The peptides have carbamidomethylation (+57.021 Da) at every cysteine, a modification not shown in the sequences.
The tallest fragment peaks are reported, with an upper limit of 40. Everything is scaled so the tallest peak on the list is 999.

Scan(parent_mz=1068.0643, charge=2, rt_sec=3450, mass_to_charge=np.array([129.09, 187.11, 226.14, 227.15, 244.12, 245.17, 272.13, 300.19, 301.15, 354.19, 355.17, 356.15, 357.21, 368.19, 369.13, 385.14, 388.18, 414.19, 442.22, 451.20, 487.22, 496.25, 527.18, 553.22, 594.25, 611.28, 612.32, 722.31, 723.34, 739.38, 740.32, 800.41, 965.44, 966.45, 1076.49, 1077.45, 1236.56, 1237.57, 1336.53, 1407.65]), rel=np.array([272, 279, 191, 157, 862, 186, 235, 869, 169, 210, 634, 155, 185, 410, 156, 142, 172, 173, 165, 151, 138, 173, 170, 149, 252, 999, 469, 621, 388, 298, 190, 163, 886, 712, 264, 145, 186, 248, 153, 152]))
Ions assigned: y2 (244.12); y6 (611.28); y7 (739.38); y9 (965.44); y11 (1236.56); b2 (187.11); b3 (300.19); b6 (527.18); b9 (800.41); y1-H2O (129.09); y2-H2O (226.14); y3-H2O (354.19); y3-NH3 (355.17); y5-H2O (496.25); y6-NH3 (594.25); y7-NH3 (722.31); y10-NH3 (1076.49); a3 (272.13); a4 (385.14); a5 (442.22); y3-NH3 iso1 (356.15); y6 iso1 (612.32); y10-NH3 iso1 (1077.45)
Putative peptide: GEILGGMAAVE[Methyl]QPEKPAAQPK [low]
Measured neutral mass: 2134.114 Da

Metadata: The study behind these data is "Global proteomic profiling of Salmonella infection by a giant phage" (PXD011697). The origin of the sample is Salmonella phage SPN3US. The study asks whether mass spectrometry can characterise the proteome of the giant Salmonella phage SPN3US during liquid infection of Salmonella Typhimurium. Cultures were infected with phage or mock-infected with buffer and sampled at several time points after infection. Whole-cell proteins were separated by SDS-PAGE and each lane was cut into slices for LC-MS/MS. Sample details: material: cells; medium: M9CA medium with glucose. The digest was prepared with trypsin. The experiment used Orbitrap Fusion Lumos as its mass spectrometer. Fragments were measured at unit resolution, so match them within 0.5 m/z.